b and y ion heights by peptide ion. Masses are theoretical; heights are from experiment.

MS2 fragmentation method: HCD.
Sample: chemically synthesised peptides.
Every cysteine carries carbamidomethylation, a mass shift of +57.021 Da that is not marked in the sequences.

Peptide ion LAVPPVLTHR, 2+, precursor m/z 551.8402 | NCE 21
185.128	8	b2
284.197	8	b3
381.250	1	b4
410.245	100	y7^2
459.780	13	y8^2
722.431	4	y6
819.484	22	y7

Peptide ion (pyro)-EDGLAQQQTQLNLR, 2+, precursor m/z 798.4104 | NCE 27
175.119	25	y1
288.203	22	y2
397.172	100	b4
402.246	47	y3
468.209	71	b5
500.780	9	y8^2
515.330	48	y4
564.810	11	y9^2
596.267	18	b6
600.328	10	y10^2
643.389	33	y5
724.326	20	b7
744.436	70	y6
852.385	12	b8
872.495	76	y7
953.432	8	b9
1000.553	95	y8
1128.612	53	y9
1194.575	7	b11
1199.649	22	y10

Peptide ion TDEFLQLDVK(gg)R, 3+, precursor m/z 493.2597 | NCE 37
175.119	37	y1
217.082	59	b2
346.124	56	b3
417.257	24	y2
493.193	23	b4
516.325	58	y3
606.277	5	b5
631.352	100	y4
744.436	77	y5
872.495	34	y6
985.579	15	y7

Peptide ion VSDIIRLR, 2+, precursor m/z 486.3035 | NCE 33
175.119	50	y1
187.108	27	b2
288.203	9	y2
302.135	34	b3
335.740	100	y5^2
393.253	16	y6^2
415.219	4	b4
444.304	5	y3
557.388	7	y4
670.472	5	y5
684.404	18	b6
785.499	20	y6
797.488	8	b7

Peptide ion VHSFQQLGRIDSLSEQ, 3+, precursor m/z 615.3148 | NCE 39
147.076	80	y1
237.135	100	b2
276.119	2	y2
300.150	2	b5^2
324.167	22	b3
471.235	3	b4
527.283	5	b9^2
583.825	2	b10^2
599.294	5	b5
641.339	7	b11^2
684.855	6	b12^2
727.352	4	b6
840.436	3	b7
1004.501	2	y9
1053.559	2	b9
1245.643	5	y11
1281.670	2	b11

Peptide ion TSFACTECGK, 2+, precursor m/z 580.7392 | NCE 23
189.087	40	b2
204.134	9	y2
336.155	20	b3
364.165	10	y3
377.647	7	y6^2
407.193	19	b4
486.699	100	y8^2
493.208	9	y4
530.215	14	y9^2
567.223	4	b5
594.255	29	y5
754.286	81	y6
797.313	1	b7
825.323	89	y7
957.344	1	b8
972.391	74	y8
1059.423	10	y9

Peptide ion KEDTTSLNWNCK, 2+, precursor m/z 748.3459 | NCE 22
147.113	15	y1
258.145	18	b2
307.143	47	y2
373.172	69	b3
421.186	48	y3
474.219	17	b4
575.267	31	b5
595.278	7	b10^2
607.266	38	y4
662.299	17	b6
675.293	21	b11^2
684.298	18	y11^2
721.309	73	y5
775.383	63	b7
834.393	22	y6
889.426	32	b8
921.425	53	y7
1022.472	39	y8
1075.505	28	b9
1123.520	65	y9
1189.548	24	b10
1238.547	73	y10
1349.579	21	b11
1367.590	100	y11

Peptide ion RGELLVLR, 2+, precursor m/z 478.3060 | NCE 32
175.119	100	y1
288.203	7	y2
343.172	9	b3
456.257	18	b4
500.355	9	y4
569.341	39	b5
613.440	16	y5
668.409	52	b6
742.482	9	y6
781.493	33	b7
799.504	36	y7

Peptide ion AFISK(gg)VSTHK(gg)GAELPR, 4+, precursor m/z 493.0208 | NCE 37
175.119	14	y1
219.113	32	b2
272.172	35	y2
332.197	3	b3
385.256	23	y3
442.751	8	y7^2
511.281	30	y8^2
514.298	14	y4
546.629	6	y13^3
561.804	15	y9^2
585.336	12	y5
605.320	56	y10^2
642.357	100	y6
654.855	60	y11^2
775.924	13	y12^2
819.440	35	y13^2
847.467	7	b7
884.495	49	y7
1021.554	18	y8
1122.601	8	y9
1209.633	22	y10
1308.702	9	y11

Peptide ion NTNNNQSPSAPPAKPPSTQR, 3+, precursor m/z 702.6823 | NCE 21
216.098	28	b2
330.141	3	b3
343.185	12	y6^2
407.233	5	y7^2
444.184	13	b4
491.277	3	y9^2
539.804	88	y10^2
558.227	12	b5
575.322	10	y11^2
618.838	4	y12^2
667.365	90	y13^2
685.363	34	y6
710.881	100	y14^2
773.317	11	b7
774.910	33	y15^2
831.932	41	y16^2
888.953	42	y17^2
945.974	52	y18^2
1028.439	11	b10
1293.582	2	b13

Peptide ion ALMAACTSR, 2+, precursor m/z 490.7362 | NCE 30
175.119	6	y1
185.128	36	b2
262.151	5	y2
297.637	1	y5^2
316.169	10	b3
363.199	8	y3
387.206	3	b4
398.676	12	y7^2
458.243	3	b5
523.229	25	y4
594.266	64	y5
665.304	100	y6
796.344	100	y7